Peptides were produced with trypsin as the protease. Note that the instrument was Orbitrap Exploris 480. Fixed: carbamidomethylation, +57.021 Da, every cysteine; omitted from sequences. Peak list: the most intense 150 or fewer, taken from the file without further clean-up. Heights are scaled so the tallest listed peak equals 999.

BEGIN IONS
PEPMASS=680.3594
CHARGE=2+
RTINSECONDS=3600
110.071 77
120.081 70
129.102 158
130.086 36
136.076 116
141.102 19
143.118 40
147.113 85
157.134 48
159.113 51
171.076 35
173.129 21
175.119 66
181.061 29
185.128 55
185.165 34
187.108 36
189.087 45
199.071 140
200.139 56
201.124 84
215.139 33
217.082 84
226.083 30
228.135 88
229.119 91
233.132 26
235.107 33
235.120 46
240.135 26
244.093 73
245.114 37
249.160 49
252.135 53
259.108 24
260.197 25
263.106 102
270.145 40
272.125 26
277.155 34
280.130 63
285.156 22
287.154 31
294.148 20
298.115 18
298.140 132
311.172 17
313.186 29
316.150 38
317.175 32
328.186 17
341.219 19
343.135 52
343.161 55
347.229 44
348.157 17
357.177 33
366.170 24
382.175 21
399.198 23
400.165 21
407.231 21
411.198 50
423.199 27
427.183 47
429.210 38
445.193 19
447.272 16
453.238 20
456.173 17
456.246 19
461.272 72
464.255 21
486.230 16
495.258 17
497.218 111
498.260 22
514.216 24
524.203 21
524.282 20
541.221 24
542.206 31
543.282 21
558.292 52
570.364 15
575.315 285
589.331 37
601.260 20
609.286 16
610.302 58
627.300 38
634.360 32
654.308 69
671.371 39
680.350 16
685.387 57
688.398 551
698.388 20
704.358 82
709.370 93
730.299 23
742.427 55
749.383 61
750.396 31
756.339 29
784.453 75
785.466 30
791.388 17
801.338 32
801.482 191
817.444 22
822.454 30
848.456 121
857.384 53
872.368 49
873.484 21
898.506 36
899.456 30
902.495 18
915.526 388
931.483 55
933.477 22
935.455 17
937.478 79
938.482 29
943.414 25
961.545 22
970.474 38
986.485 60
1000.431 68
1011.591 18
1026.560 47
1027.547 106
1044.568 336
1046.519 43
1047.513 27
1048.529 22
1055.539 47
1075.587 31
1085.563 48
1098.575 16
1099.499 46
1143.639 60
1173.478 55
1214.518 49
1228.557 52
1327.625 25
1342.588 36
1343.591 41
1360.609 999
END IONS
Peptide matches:
  ESVENIINNSIK (prob. 99%)
Chemical formula: C57H98N16O22; Theoretical neutral mass: 1358.7042 Da; Mass error: +0.1 ppm; Backbone bonds with an ion: 10 of 11; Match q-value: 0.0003; Neutral mass: 1358.704 Da; Stretches of unproven order: E1-S2
Peak assignments: 129.102 -> y1-H2O+, 130.086 -> y1-NH3+, 147.113 -> y1+, 189.087 -> a2+, 199.071 -> b2-H2O+, 217.082 -> b2+, 260.197 -> y2+, 298.140 -> b3-H2O+, 316.150 -> b3+, 341.219 -> internal NII, 343.161 -> internal VEN, 347.229 -> y3+, 357.177 -> internal ENI, 427.183 -> b4-H2O+, 429.210 -> internal INNS, 445.193 -> b4+, 456.246 -> internal VENI, 461.272 -> y4+, 541.221 -> b5-H2O+, 542.206 -> b5-NH3+, 558.292 -> y5-NH3+, 575.315 -> y5+, 654.308 -> b6-H2O+, 671.371 -> y6-NH3+, 688.398 -> y6+, 784.453 -> y7-NH3+, 801.482 -> y7+, 898.506 -> y8-NH3+, 915.526 -> y8+, 1026.560 -> y9-H2O+, 1027.547 -> y9-NH3+, 1044.568 -> y9+, 1143.639 -> y10+
Probable second peptide in the scan: ALAPNEDVEELTEEHWR [z=3] - 175.119 -> y1+, 185.128 -> b2+, 498.260 -> y3+, 627.300 -> y4+, 756.339 -> y5+, 857.384 -> y6+, 970.474 -> y7+, 1228.557 -> y9+, 1327.625 -> y10+